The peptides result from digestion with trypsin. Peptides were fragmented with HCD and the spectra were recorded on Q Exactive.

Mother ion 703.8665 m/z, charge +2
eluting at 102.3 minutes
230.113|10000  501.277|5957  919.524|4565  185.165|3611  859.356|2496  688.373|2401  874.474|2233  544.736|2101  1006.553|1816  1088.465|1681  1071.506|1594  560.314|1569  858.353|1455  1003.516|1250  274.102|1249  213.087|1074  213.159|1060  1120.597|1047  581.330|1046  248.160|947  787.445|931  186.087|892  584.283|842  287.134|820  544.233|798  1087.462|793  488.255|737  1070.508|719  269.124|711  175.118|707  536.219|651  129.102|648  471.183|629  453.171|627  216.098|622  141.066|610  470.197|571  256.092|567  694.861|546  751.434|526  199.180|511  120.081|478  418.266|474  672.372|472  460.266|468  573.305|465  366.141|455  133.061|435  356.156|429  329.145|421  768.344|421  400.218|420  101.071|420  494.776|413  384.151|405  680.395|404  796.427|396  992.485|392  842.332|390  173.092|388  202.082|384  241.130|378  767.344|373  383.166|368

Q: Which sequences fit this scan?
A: GGATNSPASVFAVTK
Estimated confidence: 0.99

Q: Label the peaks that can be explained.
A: internal GAT (230.113), y9 (919.524), y10 (1006.553), y11 (1120.597), y2 (248.160), b3 (186.087), b4 (287.134), b4-H2O (269.124), y1-H2O (129.102), b6-NH3 (471.183), b6-H2O (470.197), precursor-H2O++ (694.861), y7 (751.434), immonium F (120.081), y4 (418.266), y9++ (460.266), internal PASVFA (573.305), y10-H2O++ (494.776), b5-NH3 (384.151), b5-H2O (383.166)

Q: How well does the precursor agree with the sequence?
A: m/z calculated: 703.8673. Resulting error: -1.2 ppm.